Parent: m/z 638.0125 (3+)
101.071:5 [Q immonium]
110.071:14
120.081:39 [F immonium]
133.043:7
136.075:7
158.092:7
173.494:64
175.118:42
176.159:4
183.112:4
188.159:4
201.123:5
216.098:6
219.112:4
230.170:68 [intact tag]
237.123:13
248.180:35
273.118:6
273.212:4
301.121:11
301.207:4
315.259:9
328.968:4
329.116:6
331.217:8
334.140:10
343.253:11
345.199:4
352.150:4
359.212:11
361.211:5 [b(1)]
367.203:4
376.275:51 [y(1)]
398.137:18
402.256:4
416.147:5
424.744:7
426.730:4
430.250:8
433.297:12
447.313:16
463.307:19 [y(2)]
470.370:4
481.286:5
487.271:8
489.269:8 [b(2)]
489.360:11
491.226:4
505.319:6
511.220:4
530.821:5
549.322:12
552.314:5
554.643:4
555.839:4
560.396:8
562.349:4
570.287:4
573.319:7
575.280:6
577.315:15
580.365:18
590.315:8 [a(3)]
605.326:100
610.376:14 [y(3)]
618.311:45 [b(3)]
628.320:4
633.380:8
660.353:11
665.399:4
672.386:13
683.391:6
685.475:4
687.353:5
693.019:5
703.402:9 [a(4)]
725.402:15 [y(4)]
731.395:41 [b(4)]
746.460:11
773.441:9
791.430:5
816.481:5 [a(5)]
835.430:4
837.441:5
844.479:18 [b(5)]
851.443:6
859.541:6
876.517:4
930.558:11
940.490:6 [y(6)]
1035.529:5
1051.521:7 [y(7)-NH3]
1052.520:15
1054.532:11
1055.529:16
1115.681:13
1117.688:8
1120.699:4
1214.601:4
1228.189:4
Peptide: [+229.1629]-MQELLQSQDFSK[+229.1629], probability 99%
Mods: a TMT 6/10/11-plex tag on the N-terminus and a TMT 6/10/11-plex tag on K12 | Molecular formula: C78[13C]8H140N18[15N]2O26S | Monoisotopic mass: 1911.0177 Da | Error: -1.1 ppm | Bonds covered: 10 of 11 | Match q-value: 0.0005 | Neutral mass: 1911.016 Da

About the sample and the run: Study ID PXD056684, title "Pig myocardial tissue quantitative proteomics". The biological source of the sample is Sus scrofa domesticus. Protease for the digest: trypsin. For these measurements the instrument was Orbitrap Fusion and fragmentation was done by HCD.